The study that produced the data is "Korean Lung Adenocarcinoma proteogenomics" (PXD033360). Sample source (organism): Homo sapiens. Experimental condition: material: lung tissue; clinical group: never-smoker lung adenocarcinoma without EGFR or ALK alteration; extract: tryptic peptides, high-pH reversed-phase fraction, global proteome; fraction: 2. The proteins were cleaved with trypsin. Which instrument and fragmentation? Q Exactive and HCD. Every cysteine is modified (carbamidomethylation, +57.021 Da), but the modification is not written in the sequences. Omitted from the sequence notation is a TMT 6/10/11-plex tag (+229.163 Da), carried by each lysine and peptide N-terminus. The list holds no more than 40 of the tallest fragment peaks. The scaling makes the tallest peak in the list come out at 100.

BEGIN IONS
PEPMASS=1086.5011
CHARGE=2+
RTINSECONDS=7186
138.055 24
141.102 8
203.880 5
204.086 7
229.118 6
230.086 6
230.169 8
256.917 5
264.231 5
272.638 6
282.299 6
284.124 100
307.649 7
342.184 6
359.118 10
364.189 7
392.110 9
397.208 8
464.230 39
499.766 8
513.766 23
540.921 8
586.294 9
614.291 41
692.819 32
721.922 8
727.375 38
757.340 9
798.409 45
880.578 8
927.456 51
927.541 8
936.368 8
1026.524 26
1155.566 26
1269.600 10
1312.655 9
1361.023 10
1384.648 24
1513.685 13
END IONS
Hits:
  SHCIAEVENDEM[Oxidation]PADLP | moderate, 80%
  SHCIAEVENDEMP[Oxidation]ADLP | very weak, 5%
Positional isomers that this scan does not fully resolve.
From protein: Albumin (ALB, P02768) | Protein positions: 311-327 | Organism: Homo sapiens
Peak identities (top candidate): 229.118 -> internal EV, 230.169 -> tag ion, 284.124 -> internal PAD, 359.118 -> internal END, 392.110 -> internal DEM[Oxidation], 397.208 -> y4-H2O, 586.294 -> a3, 614.291 -> b3, 692.819 -> b10++, 727.375 -> b4, 757.340 -> b11++, 798.409 -> b5, 927.456 -> b6, 1026.524 -> b7, 1155.566 -> b8, 1269.600 -> b9, 1384.648 -> b10, 1513.685 -> b11